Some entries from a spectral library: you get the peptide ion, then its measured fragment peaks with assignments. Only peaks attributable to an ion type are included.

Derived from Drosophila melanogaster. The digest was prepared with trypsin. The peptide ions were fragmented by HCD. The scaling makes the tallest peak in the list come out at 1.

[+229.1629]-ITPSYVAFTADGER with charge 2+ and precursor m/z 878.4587
112.087 <0.031> imm. R-17
120.081 <0.071> imm. F
136.076 <0.086> imm. Y
158.093 <0.065> y1-17
171.113 <0.024> VA internal
175.119 <0.360> y1
185.092 <0.027> PS internal
187.072 <0.038> AD internal
230.170 <0.850> tag ion
315.260 <0.346> a1
330.145 <0.039> PSY-18 internal
343.255 <0.421> b1
344.158 <0.045> y3-17
348.156 <0.045> PSY internal
361.184 <1.000> y3
416.308 <0.046> a2
419.230 <0.030> VAFT internal
426.292 <0.037> b2-18
444.303 <0.278> b2
447.225 <0.055> PSYV internal
459.184 <0.036> y4-17
476.211 <0.029> y4
518.262 <0.046> PSYVA internal
547.249 <0.031> y5
610.377 <0.026> b4-18
628.388 <0.092> b4
648.296 <0.044> y6
763.457 <0.089> a5
791.452 <0.196> b5
795.364 <0.049> y7
862.527 <0.028> a6
866.402 <0.083> y8
890.521 <0.100> b6
961.558 <0.145> b7
965.470 <0.061> y9
1128.532 <0.041> y10
1215.567 <0.058> y11
1294.608 <0.028> y12-18
1312.620 <0.361> y12
1395.736 <0.029> b11
1413.668 <0.185> y13
Probability correct: 99%

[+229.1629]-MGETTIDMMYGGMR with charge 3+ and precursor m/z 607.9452
136.076 <0.635> imm. Y
158.093 <0.368> y1-17
175.119 <1.000> y1
230.170 <0.600> tag ion
278.114 <0.221> YGG internal
361.211 <0.220> b1
403.177 <0.191> y4-17
418.233 <0.246> b2
420.203 <0.503> y4
519.281 <0.156> a3
547.276 <0.631> b3
566.240 <0.173> y5-17
583.267 <0.723> y5
620.328 <0.191> a4
630.312 <0.298> b4-18
648.324 <0.489> b4
714.308 <0.443> y6
721.379 <0.272> a5
731.362 <0.570> b5-18
749.372 <0.653> b5
845.350 <0.314> y7
960.376 <0.426> y8
977.483 <0.639> b7
Probability correct: 99%